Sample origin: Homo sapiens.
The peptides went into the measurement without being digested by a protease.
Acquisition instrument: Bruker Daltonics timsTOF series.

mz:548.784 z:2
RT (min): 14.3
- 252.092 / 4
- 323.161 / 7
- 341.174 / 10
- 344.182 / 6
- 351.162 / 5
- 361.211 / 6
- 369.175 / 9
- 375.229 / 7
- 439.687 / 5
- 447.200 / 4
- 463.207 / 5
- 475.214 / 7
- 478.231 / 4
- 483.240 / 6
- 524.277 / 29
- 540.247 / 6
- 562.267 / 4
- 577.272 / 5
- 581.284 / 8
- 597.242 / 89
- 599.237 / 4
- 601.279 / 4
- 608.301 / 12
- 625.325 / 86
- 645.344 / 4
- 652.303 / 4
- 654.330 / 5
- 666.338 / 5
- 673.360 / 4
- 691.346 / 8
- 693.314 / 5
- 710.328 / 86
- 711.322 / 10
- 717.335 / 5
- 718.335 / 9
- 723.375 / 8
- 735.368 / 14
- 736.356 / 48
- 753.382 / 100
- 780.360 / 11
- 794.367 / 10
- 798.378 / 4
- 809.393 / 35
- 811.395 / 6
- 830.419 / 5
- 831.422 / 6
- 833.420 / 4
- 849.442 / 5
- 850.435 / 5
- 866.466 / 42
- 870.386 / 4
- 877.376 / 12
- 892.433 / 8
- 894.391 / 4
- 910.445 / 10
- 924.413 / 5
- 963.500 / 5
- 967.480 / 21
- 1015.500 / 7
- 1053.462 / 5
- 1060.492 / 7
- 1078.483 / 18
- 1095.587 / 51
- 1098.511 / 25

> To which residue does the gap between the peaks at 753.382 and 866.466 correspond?
That is a gap of 113.084, so it matches leucine or isoleucine (L/I) (residue mass 113.084).

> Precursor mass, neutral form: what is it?
Using (m/z − 1.00728) × 2, the mass is 1095.553 Da.

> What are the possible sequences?
ETIQTYRSV
Certainty: very high

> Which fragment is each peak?
344.182 b(3) | 361.211 y(3) | 524.277 y(4) | 540.247 parent-NH3²⁺ | 608.301 y(5)-NH3 | 625.325 y(5) | 718.335 b(6)-H2O | 735.368 y(6)-H2O | 736.356 b(6) | 753.382 y(6) | 849.442 y(7)-NH3 | 850.435 y(7)-NH3 isotope | 866.466 y(7) | 892.433 b(7) | 967.480 y(8)

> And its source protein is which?
3',5'-cyclic-AMP phosphodiesterase 4B (PDE4B, Q07343), residues 234 to 242.

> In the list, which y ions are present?
y3, y4, y5, y6, y7 and y8.

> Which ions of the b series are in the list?
b3, b6 and b7.